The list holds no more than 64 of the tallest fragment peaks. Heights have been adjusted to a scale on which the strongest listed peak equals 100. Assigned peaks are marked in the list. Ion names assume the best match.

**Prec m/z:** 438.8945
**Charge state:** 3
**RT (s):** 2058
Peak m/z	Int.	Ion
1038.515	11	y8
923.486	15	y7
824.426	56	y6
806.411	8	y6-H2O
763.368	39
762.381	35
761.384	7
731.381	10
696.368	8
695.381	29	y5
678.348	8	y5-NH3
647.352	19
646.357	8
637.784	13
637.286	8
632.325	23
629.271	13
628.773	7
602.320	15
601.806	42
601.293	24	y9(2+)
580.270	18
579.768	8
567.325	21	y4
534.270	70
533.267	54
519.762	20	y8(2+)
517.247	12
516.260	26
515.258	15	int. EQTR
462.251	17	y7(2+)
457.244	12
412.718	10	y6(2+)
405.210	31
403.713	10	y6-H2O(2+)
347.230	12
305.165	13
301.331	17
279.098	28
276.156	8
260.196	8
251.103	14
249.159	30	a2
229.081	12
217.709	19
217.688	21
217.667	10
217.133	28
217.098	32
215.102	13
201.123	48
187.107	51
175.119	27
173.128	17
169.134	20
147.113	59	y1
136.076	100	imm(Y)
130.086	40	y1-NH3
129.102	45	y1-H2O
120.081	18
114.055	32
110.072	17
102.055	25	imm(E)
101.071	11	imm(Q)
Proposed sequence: IYDVEQTRYK
Chance of being right: 0.99
Also possible: none in contention
Modifications: none
Calculated mass: 1313.6616 Da
Matched intensity: 37%
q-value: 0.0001
Species: Mus musculus
Order taken from the database: T7-Y9

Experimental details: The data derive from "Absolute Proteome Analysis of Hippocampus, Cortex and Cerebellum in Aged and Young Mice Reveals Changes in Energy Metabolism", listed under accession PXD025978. Biological source: Mus musculus. Sample conditions: strain: C57BL/10J; extract: SDS lysate, MED FASP LysC and trypsin digest. Proteins were proteolysed with trypsin. Instrument used: Q Exactive HF. Fragmentation used: HCD.